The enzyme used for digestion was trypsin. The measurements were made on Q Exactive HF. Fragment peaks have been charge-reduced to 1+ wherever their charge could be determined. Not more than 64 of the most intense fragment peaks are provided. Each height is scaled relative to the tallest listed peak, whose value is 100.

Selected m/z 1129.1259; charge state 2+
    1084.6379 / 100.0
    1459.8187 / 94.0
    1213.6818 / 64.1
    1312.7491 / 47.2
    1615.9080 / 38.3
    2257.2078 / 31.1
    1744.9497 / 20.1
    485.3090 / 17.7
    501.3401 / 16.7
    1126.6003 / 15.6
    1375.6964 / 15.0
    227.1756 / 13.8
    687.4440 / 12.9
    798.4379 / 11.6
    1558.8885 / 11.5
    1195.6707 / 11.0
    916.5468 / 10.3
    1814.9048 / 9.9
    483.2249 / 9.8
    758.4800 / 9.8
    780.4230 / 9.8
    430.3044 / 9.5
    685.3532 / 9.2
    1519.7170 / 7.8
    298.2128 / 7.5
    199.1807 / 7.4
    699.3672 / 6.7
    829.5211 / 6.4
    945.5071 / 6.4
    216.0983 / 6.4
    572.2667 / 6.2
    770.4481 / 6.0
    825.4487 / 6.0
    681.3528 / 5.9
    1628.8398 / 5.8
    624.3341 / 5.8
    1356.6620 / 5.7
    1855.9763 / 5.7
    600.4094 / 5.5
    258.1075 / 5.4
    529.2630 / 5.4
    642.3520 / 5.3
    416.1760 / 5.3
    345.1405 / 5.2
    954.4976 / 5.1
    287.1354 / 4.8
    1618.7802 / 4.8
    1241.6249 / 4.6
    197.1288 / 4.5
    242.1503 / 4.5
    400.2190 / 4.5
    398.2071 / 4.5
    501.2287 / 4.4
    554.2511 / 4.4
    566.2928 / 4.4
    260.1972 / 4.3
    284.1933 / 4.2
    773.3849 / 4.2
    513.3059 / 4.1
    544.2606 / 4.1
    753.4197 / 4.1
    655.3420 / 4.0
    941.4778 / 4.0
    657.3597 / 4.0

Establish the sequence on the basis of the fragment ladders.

Precursor m/z = 1129.1259, charge = 2+, neutral mass = 2256.237 Da.

Reading from the C-terminal end, the y series starts at water plus a proton (19.018):
y2 260.1972: +241.1794 = a gap that could be K + L/I
y4 430.3044: +170.1072 = a gap that could be A + V, or G + L/I
y5 501.3401: +71.0357 = A
y6 600.4094: +99.0693 = V
y7 687.4440: +87.0346 = S
y8 758.4800: +71.0360 = A
y9 829.5211: +71.0411 = A
y10 916.5468: +87.0257 = S
y12 1084.6379: +168.0911 = a gap that could be A + P
y13 1213.6818: +129.0439 = E
y14 1312.7491: +99.0673 = V
y15 1459.8187: +147.0696 = F
y16 1558.8885: +99.0698 = V
y17 1615.9080: +57.0195 = G
y18 1744.9497: +129.0417 = E
Difference between MH+ and the last y ion: 512.29 = a gap (residues unknown)

Starting from a proton (1.007), the b series reads from the N-terminus:
b2 227.1756: +226.1683 = a mass that would fit L/I + L/I
b3 298.2128: +71.0372 = A
b5 513.3059: +215.0931 = a gap that could be N + T, or Q + S
b6 642.3520: +129.0461 = E
b7 699.3672: +57.0152 = G
b8 798.4379: +99.0707 = V
b9 945.5071: +147.0692 = F

What the steps support is [226.1683]A[215.0931]EGVFVE[168.0911]SAASVA[170.1072][241.1794]; they leave the rest open.

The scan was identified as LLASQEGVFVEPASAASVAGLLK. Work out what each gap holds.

226.1683 Da is LL, whose residues add up to 226.168.
215.0931 Da is SQ, whose residues add up to 215.091.
168.0911 Da is PA, whose residues add up to 168.090.
170.1072 Da is GL, whose residues add up to 170.106.
241.1794 Da is LK, whose residues add up to 241.179.
Calculated mass 2256.237 Da; observed 2256.237 Da.

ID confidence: very high, 99%
Annotation:
199.18	a2
216.10	int(SQ)
227.18	b2
242.15	int(AGL)
258.11	int(QE)
260.20	y2
287.14	int(ASQ)
298.21	b3
345.14	int(SQE)
398.21	int(PASAA)
400.22	int(LASQ)
416.18	int(ASQE)
430.30	y4
485.31	a5
501.34	y5
513.31	b5
600.41	y6
624.33	b6-H2O
642.35	b6
681.35	b7-H2O
687.44	y7
699.37	b7
758.48	y8
780.42	b8-H2O
798.44	b8
829.52	y9
916.55	y10
945.51	b9
1084.64	y12
1195.67	y13-H2O
1213.68	y13
1312.75	y14
1459.82	y15
1558.89	y16
1615.91	y17
1744.95	y18
1855.98	y19-NH3